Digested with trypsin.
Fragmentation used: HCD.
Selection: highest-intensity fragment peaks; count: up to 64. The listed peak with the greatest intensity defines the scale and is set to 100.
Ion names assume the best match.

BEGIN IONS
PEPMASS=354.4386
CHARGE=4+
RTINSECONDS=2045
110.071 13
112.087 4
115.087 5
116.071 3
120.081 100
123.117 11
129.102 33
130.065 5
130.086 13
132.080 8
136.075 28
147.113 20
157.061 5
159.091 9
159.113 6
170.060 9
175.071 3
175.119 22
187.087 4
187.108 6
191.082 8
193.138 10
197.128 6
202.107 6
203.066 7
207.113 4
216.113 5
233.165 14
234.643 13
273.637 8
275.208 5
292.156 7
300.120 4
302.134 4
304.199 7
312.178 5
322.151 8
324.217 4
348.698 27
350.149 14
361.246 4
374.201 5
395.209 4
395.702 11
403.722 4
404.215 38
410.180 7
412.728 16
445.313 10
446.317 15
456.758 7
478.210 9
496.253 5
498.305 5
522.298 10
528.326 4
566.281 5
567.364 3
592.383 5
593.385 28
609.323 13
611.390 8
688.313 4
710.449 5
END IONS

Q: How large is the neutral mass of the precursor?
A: Mass (neutral) 1413.725 Da, computed as (m/z − 1.00728) × 4.

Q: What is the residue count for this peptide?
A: Length: 10 residues.

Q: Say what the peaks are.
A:
y6-17^2	404.215
Y immonium	136.075
y5^2	348.698
y1	175.119
y6^2	412.728
b2	350.149
H immonium	110.071
y3^2	234.643
b3	478.210
W immonium	159.091
a2	322.151
y4^2	292.156
y2	312.178
y4-17	566.281
R-17 immonium	112.087
y6-18^2	403.722

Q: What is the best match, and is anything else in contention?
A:
- YWQIQLDRHR (99%)

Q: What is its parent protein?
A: Regulator of G-protein signaling 7 (RGS7, P49802, Homo sapiens), residues 264 to 273 (shared; other genes: 1).

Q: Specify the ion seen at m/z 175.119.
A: m/z 175.119 is y1: the last residue (R), charge 1+.